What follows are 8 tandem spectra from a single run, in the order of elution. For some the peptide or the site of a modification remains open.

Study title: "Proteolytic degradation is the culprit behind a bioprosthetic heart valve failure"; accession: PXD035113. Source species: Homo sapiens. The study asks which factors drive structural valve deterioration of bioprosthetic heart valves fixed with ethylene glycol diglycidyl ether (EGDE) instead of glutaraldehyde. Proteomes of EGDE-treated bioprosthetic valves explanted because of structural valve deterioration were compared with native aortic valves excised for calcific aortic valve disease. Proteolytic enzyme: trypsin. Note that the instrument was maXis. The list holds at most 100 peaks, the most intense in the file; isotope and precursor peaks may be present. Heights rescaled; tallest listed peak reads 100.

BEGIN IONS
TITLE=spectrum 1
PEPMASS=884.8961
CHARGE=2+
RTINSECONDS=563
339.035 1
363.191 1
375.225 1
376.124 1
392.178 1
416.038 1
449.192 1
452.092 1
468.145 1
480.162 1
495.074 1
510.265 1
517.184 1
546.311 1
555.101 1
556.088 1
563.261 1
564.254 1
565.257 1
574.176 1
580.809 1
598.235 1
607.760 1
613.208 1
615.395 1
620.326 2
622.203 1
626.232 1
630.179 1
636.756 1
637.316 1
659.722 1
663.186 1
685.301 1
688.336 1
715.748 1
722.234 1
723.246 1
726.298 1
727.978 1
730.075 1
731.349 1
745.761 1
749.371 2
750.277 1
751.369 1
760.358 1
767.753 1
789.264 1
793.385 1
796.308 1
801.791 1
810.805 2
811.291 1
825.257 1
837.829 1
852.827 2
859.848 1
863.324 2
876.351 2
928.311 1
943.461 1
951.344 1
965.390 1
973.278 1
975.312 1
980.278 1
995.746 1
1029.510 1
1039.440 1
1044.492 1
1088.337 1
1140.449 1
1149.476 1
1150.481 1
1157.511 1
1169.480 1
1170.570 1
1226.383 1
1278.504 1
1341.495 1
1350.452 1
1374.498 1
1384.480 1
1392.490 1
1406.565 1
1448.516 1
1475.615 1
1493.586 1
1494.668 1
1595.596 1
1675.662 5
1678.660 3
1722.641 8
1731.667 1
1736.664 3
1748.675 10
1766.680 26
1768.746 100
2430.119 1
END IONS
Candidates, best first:
1. (cam)-SYSC(cam)QVTHEGSTVEK (long shot)
2. SYSC(cam)QVTH(cam)EGSTVEK (long shot)
Annotated peaks (best match):
375.225 → y3
620.326 → y6
731.349 → y13++
749.371 → y7
1149.476 → b9
1475.615 → b13-H2O

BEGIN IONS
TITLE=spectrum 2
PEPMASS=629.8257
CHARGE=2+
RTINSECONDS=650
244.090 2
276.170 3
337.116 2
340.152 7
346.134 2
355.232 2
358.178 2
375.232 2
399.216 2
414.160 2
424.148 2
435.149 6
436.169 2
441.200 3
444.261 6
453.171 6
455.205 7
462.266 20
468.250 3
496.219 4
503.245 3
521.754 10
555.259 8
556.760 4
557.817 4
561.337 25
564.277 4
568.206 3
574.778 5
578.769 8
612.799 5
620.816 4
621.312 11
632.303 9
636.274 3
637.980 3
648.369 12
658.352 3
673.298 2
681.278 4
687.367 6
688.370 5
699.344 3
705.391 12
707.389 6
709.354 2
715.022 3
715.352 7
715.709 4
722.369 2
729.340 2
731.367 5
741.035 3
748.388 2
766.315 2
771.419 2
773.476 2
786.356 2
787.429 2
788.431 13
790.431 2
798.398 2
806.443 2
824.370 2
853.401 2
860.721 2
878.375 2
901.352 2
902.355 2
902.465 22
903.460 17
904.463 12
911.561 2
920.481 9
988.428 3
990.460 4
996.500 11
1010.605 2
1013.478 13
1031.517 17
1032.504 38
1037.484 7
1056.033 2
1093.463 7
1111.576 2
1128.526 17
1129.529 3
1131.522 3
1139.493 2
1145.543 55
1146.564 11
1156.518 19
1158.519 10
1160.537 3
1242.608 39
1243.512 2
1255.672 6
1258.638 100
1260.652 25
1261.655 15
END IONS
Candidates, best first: unidentified

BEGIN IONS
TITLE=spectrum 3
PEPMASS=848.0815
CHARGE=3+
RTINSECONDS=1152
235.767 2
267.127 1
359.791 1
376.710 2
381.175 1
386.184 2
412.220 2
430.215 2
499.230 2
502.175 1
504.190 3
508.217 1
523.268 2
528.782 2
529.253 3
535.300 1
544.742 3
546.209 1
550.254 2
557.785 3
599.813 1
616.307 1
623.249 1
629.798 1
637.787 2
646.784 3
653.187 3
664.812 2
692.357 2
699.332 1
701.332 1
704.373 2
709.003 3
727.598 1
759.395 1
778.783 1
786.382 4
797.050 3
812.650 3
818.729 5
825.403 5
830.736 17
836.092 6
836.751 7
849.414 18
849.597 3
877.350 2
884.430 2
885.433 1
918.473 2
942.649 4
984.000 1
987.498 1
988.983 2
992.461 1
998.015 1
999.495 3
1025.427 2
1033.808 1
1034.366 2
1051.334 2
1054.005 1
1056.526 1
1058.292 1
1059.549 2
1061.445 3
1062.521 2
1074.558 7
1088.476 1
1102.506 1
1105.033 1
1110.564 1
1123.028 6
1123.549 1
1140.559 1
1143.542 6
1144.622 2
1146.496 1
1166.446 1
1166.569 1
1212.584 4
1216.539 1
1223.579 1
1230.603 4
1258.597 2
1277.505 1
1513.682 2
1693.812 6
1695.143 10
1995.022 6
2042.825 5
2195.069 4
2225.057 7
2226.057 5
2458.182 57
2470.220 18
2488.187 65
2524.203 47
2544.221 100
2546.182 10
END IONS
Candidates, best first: unassigned

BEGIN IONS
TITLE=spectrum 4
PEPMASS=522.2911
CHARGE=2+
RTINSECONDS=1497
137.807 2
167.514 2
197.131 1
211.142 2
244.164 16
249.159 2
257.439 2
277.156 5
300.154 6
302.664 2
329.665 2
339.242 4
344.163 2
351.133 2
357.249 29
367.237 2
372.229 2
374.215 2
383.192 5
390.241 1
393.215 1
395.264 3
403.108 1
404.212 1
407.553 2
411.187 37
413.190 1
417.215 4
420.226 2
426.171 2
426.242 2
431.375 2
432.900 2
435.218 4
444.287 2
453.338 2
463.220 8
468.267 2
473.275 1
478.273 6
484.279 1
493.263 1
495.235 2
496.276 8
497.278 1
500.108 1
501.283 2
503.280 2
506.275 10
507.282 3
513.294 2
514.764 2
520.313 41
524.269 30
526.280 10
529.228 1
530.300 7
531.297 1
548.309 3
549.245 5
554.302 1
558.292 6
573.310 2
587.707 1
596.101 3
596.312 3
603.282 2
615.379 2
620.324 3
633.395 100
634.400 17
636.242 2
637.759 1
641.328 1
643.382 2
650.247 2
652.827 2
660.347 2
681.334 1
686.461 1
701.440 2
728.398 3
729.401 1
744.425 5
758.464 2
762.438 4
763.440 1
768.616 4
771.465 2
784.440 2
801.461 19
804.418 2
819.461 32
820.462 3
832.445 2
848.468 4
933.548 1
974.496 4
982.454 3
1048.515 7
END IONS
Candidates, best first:
1. (pyro)-EIGELYLPK (likely)
Annotated peaks:
197.131 → a2
211.142 → int LP
244.164 → y2
249.159 → int LY-CO
277.156 → int LY
300.154 → int IGE
357.249 → y3
383.192 → a4
390.241 → int LYL
411.187 → b4
463.220 → int GELY
496.276 → a5
497.278 → a5 13C
503.280 → y4-NH3
520.313 → y4
524.269 → b5
633.395 → y5
634.400 → y5 13C
744.425 → y6-H2O
762.438 → y6
763.440 → y6 13C
819.461 → y7
820.462 → y7 13C

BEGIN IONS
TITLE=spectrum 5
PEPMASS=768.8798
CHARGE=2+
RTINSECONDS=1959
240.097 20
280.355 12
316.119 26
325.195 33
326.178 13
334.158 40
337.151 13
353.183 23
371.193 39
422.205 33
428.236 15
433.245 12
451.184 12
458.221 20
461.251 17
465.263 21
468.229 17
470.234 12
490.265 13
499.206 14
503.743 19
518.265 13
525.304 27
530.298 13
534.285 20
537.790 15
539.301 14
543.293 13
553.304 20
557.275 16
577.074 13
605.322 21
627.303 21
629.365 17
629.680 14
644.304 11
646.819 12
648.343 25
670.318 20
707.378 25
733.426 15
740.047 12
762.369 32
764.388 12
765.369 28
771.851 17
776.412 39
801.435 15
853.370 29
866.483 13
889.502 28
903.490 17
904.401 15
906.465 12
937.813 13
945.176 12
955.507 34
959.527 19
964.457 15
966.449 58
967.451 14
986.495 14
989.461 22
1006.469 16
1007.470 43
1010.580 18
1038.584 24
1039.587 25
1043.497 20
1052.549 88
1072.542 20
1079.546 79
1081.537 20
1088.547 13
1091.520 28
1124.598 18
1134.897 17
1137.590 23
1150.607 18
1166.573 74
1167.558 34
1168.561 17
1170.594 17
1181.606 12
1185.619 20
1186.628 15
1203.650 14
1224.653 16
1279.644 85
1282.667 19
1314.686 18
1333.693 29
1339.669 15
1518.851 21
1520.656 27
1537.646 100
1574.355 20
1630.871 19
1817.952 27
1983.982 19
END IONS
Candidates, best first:
1. EQLSLLDRFTEDA (near certain)
Annotated peaks:
240.097 → b2-H2O
316.119 → y3-H2O
353.183 → b3-H2O
371.193 → b3
458.221 → b4
543.293 → b9-NH3++
553.304 → b5-H2O
853.370 → y7
955.507 → b8
966.449 → y8
967.451 → y8 13C
1079.546 → y9
1166.573 → y10
1185.619 → b10-H2O
1186.628 → b10-H2O 13C
1203.650 → b10
1279.644 → y11
1314.686 → b11-H2O

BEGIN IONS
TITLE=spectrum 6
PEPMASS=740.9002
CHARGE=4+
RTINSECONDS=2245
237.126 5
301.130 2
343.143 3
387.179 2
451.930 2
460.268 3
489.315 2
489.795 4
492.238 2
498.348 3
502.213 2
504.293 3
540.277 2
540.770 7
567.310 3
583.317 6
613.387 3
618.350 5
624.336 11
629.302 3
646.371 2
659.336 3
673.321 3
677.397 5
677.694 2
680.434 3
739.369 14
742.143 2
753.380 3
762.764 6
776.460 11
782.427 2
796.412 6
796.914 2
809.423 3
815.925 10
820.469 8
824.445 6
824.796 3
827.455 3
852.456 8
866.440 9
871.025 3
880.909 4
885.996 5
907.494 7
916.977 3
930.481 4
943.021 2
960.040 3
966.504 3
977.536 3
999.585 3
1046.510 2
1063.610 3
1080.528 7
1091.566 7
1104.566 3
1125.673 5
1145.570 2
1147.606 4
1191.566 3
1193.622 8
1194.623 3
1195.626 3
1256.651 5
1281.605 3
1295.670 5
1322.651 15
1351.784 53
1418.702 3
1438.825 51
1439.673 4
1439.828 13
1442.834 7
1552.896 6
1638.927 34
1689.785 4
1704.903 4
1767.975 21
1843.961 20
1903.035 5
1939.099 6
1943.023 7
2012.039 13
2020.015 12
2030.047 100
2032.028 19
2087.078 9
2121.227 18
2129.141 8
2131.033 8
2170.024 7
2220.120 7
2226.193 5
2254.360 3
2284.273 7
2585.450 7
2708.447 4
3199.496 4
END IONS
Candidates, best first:
1. LQELHLSSN(deam)GLESLSPEFLRPVPQLR (toss-up)
2. LQ(deam)ELHLSSNGLESLSPEFLRPVPQLR (long shot)
Annotated peaks (best match):
540.770 → b10++
753.380 → b14-NH3++
776.460 → y13++
796.412 → b15-H2O++
796.914 → b15-H2O++ 13C
1080.528 → b10
1125.673 → y9
1193.622 → b11
1194.623 → b11 13C
1195.626 → b11 13C2
1322.651 → b12
1351.784 → y11
1438.825 → y12
1439.828 → y12 13C
1638.927 → y14
1767.975 → y15

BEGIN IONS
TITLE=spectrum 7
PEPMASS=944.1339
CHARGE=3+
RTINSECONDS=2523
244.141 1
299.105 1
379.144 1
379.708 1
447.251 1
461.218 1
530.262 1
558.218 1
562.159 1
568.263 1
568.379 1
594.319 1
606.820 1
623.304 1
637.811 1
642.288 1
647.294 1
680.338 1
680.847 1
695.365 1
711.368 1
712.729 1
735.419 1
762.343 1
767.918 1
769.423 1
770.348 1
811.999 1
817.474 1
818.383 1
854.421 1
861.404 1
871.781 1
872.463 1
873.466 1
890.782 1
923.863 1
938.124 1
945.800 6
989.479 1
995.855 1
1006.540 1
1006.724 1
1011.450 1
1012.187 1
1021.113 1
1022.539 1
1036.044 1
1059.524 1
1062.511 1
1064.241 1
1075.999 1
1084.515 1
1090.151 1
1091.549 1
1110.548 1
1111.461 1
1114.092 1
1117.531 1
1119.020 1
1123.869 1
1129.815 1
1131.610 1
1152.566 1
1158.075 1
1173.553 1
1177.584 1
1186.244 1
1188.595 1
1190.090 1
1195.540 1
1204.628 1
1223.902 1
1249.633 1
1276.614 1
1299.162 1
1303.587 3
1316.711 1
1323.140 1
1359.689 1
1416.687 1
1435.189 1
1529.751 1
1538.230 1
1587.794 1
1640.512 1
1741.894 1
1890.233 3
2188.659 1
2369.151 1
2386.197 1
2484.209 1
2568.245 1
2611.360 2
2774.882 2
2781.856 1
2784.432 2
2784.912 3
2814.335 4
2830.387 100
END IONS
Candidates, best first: unassigned

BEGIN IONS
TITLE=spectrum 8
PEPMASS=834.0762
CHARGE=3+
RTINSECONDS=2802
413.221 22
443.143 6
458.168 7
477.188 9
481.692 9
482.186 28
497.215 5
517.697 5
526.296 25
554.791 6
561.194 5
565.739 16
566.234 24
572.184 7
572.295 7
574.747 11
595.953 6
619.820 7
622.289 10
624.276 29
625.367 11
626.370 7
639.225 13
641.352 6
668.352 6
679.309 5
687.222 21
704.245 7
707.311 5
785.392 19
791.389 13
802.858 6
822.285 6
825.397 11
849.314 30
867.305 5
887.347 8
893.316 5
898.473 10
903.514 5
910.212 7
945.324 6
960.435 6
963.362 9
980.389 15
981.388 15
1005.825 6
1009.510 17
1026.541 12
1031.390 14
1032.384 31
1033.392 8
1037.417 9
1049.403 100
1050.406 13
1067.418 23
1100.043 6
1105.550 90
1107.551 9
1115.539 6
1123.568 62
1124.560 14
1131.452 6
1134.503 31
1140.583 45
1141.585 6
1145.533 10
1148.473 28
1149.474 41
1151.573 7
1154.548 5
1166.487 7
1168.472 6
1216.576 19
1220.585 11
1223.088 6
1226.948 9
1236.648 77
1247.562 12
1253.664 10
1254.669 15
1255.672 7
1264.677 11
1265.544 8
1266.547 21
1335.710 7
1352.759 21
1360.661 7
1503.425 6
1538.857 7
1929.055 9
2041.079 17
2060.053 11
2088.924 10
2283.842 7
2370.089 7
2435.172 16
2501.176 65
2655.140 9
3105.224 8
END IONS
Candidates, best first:
1. MPC(cam)AEDYLS(-h2o)VVLNQLC(cam)VLHEK (very likely)
Annotated peaks:
413.221 → y3
458.168 → int PC(cam)AE
526.296 → y4
625.367 → y5
626.370 → y5 13C
668.352 → y11-NH3++
704.245 → b6
785.392 → y6
867.305 → b7
898.473 → y7
980.389 → b8
981.388 → b8 13C
1009.510 → y8-NH3
1026.541 → y8
1031.390 → b9-H2O
1049.403 → b9
1050.406 → b9 13C
1123.568 → y9-NH3
1140.583 → y9
1141.585 → y9 13C
1148.473 → b10
1236.648 → y10-NH3
1247.562 → b11
1253.664 → y10
1254.669 → y10 13C
1255.672 → y10 13C2
1335.710 → y11-NH3
1352.759 → y11
2041.079 → y17